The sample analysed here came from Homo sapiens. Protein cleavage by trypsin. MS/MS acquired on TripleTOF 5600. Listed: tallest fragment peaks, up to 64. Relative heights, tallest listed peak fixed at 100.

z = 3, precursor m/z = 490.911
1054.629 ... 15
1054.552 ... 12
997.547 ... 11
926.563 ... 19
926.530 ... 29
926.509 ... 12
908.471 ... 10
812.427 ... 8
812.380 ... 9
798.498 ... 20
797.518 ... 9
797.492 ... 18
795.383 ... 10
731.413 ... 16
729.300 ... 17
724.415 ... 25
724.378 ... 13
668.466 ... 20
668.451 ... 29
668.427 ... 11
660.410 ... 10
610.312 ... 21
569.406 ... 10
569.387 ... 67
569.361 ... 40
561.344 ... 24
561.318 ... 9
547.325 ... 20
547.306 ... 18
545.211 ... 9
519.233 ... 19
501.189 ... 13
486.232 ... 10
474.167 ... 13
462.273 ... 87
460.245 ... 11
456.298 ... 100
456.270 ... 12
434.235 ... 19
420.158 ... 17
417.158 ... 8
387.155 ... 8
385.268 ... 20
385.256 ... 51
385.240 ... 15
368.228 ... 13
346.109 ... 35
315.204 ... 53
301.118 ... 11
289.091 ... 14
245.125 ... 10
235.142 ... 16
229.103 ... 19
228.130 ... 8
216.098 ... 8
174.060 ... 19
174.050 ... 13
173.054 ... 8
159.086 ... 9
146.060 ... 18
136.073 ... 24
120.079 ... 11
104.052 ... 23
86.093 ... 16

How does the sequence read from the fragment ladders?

Precursor m/z = 490.911, charge = 3+, neutral mass = 1469.711 Da.

The y series goes from the C-terminus, and its starting value is water plus a proton (19.018):
y? 385.256: +366.238 = residues not identified by this step
y? 456.298: +71.042 = A
y? 569.387: +113.089 = L/I
y? 668.451: +99.064 = V
y? 797.492: +129.041 = E
y? 926.530: +129.038 = E
What is left from the last y ion to MH+: 544.19 = residues not identified by this step

The b series goes from the N-terminus, and its starting value is a proton (1.007):
b1 174.060: +173.053 = M with the terminal +42.01
b2 289.091: +115.031 = D
b3 346.109: +57.018 = G
b? 474.167: +128.058 = a gap (could be Q, or A + G, in either order)
b? 545.211: +71.044 = A

Sequence with mass gaps: [Acetyl]-MDG[128.058]AEEVLA[366.238]. Each L may be isoleucine.

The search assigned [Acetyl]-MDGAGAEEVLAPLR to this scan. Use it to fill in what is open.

128.058: AG, 128.059 by calculation
366.238: PLR, 366.238 by calculation
Calculated mass 1469.718 Da; observed 1469.711 Da.

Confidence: confident
Peak assignments:
| m/z | ion |
|---|---|
| 104.052 | imm M |
| 174.060 | b1 |
| 289.091 | b2 |
| 301.118 | internal-DGAG |
| 346.109 | b3 |
| 368.228 | y3-NH3 |
| 385.256 | y3 |
| 387.155 | internal-GAEE |
| 456.298 | y4 |
| 474.167 | b5 |
| 545.211 | b6 |
| 569.387 | y5 |
| 668.451 | y6 |
| 797.492 | y7 |
| 926.530 | y8 |